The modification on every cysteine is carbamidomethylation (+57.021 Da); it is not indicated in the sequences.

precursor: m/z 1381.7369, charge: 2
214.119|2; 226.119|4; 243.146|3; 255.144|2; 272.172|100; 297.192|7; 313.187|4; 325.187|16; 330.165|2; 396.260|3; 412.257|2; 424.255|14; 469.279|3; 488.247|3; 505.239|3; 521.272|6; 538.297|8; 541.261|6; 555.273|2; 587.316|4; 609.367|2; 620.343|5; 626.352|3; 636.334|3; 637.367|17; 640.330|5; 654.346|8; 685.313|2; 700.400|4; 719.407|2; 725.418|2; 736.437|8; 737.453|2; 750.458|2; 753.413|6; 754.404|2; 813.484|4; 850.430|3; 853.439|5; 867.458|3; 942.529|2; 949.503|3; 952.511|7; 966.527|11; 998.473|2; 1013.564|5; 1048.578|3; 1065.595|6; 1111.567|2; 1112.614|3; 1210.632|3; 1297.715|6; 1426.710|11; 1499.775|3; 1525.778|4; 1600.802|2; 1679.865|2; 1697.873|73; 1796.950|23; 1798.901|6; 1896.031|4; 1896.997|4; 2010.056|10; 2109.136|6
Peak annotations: 272.172 [y2 +PR]; 488.247 [y4 +TD]; 587.316 [y5 +V]; 700.400 [y6 +L]; 813.484 [y7 +L]; 942.529 [y8 +E]; 1013.564 [y9 +A]; 1297.715 [y12 +NAV]; 1499.775 [y14 +SD]; 1697.873 [y16 +PT]; 1796.950 [y17 +V]; 2010.056 [y19 +NV]; 2109.136 [y20 +V]; 330.165 [b3 +TDI]; 555.273 [b6 +PAG]; 654.346 [b7 +V]; 753.413 [b8 +V]; 867.458 [b9 +N]; 966.527 [b10 +V]; 1065.595 [b11 +V]; 255.144 [y2-NH3]; 1679.865 [y16-H2O]; 636.334 [b7-H2O]; 850.430 [b9-NH3]; 949.503 [b10-NH3]; 1048.578 [b11-NH3]; 626.352 [a7]; 725.418 [a8]; 214.119 [internal VN]; 226.119 [internal PAG]; 313.187 [internal VVN]; 325.187 [internal PAGV]; 412.257 [internal VVNV]; 424.255 [internal PAGVV]; 538.297 [internal PAGVVN]
Proposed sequence: TDIPAGVVNVVPTSDNAVAELLVTDPR
Chance of being right: 99%
Competing matches: none in contention
Error: +3.4 ppm
Intensity explained: 73%
Bond coverage: 16 of 26
From protein: Aldehyde dehydrogenase (FRAAL0315, Q0RTV7)
Measured neutral mass: 2761.459 Da
Order taken from the database: T1-I3, P4-G6, P12-T13, S14-D15, N16-V18, T24-D25, P26-R27

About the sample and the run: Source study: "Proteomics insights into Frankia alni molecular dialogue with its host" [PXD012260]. The biological material was derived from Frankia alni ACN14a. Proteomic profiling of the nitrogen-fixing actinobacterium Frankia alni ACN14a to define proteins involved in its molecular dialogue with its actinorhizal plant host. Digested with trypsin. Measurements were performed with Q Exactive as the instrument.